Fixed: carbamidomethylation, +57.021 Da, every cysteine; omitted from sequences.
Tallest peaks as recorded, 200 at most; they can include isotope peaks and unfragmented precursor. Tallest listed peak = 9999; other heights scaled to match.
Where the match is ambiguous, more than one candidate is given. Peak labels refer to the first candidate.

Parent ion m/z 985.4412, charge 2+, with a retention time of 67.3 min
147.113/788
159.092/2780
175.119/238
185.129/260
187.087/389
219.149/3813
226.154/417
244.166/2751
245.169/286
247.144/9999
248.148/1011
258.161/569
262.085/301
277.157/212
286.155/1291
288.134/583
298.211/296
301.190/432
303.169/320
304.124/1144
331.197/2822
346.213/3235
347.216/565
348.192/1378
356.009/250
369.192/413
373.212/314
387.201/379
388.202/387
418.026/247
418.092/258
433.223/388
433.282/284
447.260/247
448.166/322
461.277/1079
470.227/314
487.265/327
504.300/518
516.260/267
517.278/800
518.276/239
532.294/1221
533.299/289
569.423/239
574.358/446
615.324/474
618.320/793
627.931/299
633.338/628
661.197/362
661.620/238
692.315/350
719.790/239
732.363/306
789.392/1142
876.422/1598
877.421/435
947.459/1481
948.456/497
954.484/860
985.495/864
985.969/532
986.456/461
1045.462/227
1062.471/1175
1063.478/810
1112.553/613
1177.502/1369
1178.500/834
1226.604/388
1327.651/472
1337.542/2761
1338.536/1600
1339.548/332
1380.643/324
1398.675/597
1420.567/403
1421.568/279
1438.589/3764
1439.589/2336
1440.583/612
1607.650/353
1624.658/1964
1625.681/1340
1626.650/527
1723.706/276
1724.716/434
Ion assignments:
  147.113 y(1)
  244.166 y(2)
  331.197 y(3)
  517.278 y(4)
  618.320 y(5)
  732.363 y(6)
  789.392 y(7)
  876.422 y(8)
  947.459 y(9)
  1062.471 y(10)
  1177.502 y(11)
  1337.542 y(12)
  1438.589 y(13)
  719.790 y(13)^2+
  1624.658 y(14)
  247.144 b(2)
  346.213 b(3)
  532.294 b(4)
  633.338 b(5)
  226.154 y(2)-18
  1045.462 y(10)-17
  1420.567 y(13)-18
  1607.650 y(14)-17
  615.324 b(5)-18
  219.149 a(2)
  504.300 a(4)
  258.161 int VW-28
  262.085 int TC
  286.155 int VW
  288.134 int WT
  369.192 int VWT-18
  387.201 int VWT
  433.223 int FVW
  448.166 int WTC
  159.092 immonium W
  245.169 y(2) 13C
  248.148 b(2) 13C
  347.216 b(3) 13C
  533.299 b(4) 13C
  877.421 y(8) 13C
  948.456 y(9) 13C
  1063.478 y(10) 13C
  1178.500 y(11) 13C
  1338.536 y(12) 13C
  1339.548 y(12) 13C2
  1421.568 y(13)-18 13C
  1439.589 y(13) 13C
  1440.583 y(13) 13C2
Matches:
- VFVWTCDDASGNTWSPK (very strong, 99%)
Elemental formula: C88H124N22O28S; Precursor error: +0.1 ppm; Intensity explained: 77%; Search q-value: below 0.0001; Protein: Protein SEC13 homolog (SEC13, Q3ZCC9); Residues: 240-256; Protein's organism: Bos taurus; Precursor neutral mass: 1968.868 Da; Order not shown by the fragments: V1-F2

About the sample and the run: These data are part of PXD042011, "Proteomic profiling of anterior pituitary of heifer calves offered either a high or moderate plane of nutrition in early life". The sample under study is from Bos taurus. The sample: material: anterior pituitary; treatment: high plane of nutrition; time: 21 weeks of age. Peptides were generated by digestion with trypsin. MS2 spectra: HCD, acquired on Q Exactive HF.